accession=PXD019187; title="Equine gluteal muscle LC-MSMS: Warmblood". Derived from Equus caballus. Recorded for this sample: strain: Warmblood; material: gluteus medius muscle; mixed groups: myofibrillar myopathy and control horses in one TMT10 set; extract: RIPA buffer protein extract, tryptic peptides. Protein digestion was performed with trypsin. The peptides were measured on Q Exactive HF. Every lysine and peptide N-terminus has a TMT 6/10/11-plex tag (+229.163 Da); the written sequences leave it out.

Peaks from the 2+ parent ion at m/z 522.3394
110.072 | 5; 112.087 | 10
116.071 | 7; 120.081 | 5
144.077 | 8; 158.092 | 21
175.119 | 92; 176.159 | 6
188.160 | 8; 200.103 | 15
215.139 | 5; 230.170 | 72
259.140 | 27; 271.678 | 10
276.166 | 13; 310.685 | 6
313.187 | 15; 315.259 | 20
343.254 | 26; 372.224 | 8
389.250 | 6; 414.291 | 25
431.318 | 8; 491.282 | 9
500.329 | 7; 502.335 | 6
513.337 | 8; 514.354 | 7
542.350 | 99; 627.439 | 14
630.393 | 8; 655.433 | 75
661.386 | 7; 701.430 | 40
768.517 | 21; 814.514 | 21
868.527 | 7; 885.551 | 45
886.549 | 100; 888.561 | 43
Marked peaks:
m/z 175.119: y1
m/z 276.166: y2
m/z 389.250: y3
m/z 502.335: y4
m/z 630.393: y5
m/z 701.430: y6
m/z 343.254: b1
m/z 414.291: b2
m/z 542.350: b3
m/z 655.433: b4
m/z 768.517: b5
m/z 158.092: y1-NH3
m/z 259.140: y2-NH3
m/z 372.224: y3-NH3
m/z 315.259: a1
m/z 514.354: a3
m/z 627.439: a4
m/z 513.337: precursor-H2O^2
m/z 200.103: AQ internal
m/z 215.139: IT internal
m/z 313.187: AQI internal
m/z 112.087: R-NH3 immonium
m/z 230.170: cleaved tag
Rank 1: LAQIITR
Certainty: firm, 99%
Next best: none close
PTMs: only the fixed ones; Elemental formula: C44[13C]4H87N12[15N]O12; Intensity explained: 68%; Bond coverage: 6 of 6; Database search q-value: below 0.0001; Order not shown by the fragments: none